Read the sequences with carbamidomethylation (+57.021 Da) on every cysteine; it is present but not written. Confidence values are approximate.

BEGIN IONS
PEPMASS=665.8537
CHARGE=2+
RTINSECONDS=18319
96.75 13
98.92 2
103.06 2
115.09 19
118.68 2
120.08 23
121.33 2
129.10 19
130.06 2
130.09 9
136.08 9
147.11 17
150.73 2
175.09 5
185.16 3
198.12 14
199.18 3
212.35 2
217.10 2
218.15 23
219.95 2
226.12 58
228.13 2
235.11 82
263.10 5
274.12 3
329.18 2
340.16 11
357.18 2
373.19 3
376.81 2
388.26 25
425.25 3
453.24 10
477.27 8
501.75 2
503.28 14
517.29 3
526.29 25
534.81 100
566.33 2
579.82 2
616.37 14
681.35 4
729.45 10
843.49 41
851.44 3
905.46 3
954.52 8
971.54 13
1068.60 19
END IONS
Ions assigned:
| m/z | ion |
|---|---|
| 147.11 | y1 +K |
| 218.15 | y2 +A |
| 388.26 | y4 +GL |
| 503.28 | y5 +D |
| 616.37 | y6 +I |
| 729.45 | y7 +L |
| 843.49 | y8 +N |
| 971.54 | y9 +Q |
| 1068.60 | y10 +P |
| 534.81 | y10++ |
| 263.10 | b2 +DF |
| 129.10 | y1-H2O |
| 130.09 | y1-NH3 |
| 954.52 | y9-NH3 |
| 477.27 | y9-H2O++ |
| 526.29 | y10-NH3++ |
| 235.11 | a2 |
| 198.12 | PQ-CO internal |
| 226.12 | PQ internal |
| 228.13 | NL internal |
| 340.16 | PQN internal |
| 373.19 | FPQ internal |
| 453.24 | PQNL internal |
| 566.33 | PQNLI internal |
| 681.35 | PQNLID internal |
| 120.08 | Imm-F |
Match: DFPQNLIDGLAK
How sure: almost certain
Alternative assignments: none
Molecular formula: C60H95N15O19 | Calculated mass: 1329.6929 Da | Matched intensity: 85% | Bond coverage: 9 of 11 | From protein: Gamma-glutamyltransferase (TRIADDRAFT_59244, B3S594) | Precursor neutral mass: 1329.693 Da | Order taken from the database: D1-F2, G9-L10

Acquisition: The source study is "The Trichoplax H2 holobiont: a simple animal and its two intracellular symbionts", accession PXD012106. Biological source: Trichoplax sp. H2. Experimental condition: material: whole animals. The digest was prepared with trypsin. For these measurements the instrument was Q Exactive and fragmentation was done by HCD.